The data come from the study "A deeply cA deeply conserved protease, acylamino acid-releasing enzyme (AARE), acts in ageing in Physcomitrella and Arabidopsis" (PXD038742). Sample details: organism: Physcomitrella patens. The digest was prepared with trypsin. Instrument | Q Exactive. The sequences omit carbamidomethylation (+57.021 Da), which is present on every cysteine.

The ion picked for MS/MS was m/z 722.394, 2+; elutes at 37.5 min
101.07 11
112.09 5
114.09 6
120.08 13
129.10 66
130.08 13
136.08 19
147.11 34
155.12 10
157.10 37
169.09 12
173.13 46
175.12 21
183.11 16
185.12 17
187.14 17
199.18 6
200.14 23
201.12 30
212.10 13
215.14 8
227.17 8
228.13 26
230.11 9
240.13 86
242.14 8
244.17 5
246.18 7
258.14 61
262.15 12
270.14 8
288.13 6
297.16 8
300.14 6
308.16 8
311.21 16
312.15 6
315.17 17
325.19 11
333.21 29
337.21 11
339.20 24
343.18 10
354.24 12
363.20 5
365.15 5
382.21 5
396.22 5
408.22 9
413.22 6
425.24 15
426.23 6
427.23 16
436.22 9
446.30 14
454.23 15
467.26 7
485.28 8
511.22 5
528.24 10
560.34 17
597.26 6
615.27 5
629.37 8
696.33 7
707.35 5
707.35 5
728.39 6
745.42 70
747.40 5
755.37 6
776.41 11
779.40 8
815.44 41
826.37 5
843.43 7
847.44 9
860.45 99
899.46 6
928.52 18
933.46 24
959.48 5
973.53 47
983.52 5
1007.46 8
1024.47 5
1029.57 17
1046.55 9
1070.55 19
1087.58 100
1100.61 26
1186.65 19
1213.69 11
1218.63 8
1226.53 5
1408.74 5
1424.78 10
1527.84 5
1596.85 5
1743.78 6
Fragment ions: y1 +K at 147.11, y2 +V at 246.18, y3 +S at 333.21, y4 +L at 446.30, y5 +N at 560.34, y7 +GQ at 745.42, y8 +D at 860.45, y9 +L at 973.53, y10 +N at 1087.58, y11 +V at 1186.65, b2 +GV at 157.10, b3 +T at 258.14, y1-NH3 at 130.08, y7-NH3 at 728.39, y8-NH3 at 843.43, y10-NH3 at 1070.55, b3-H2O at 240.13, b4-H2O at 339.20, b5-NH3 at 454.23, a2 at 129.10, internal VT-CO at 173.13, internal VT-H2O at 183.11, internal NL-CO at 200.14, internal VT at 201.12, internal NL at 228.13, internal TVN-H2O at 297.16, internal TVN at 315.17, internal GQNL at 413.22, imm Q at 101.07
Top hit: GVTVNLDGQNLSVK
Confidence in the match: 99%
Molecular formula: C61H106N18O22
Theoretical neutral mass: 1442.7729 Da
Intensity explained: 58%
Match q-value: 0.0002
Protein match: Large ribosomal subunit protein uL6c (PHYPA_031152, A9U246)
Location: 63-76
Observed mass: 1442.773 Da
Residues the ladder does not order: G1-V2, G8-Q9
Apparently also in the isolation window: QTIATLGENIQVR, charge 2, m/z 721.90; its peaks: y1 at 175.12, b2 at 230.11, y5 at 629.37, y7 at 815.44, y8 at 928.52, y9 at 1029.57, y10 at 1100.61, y11 at 1213.69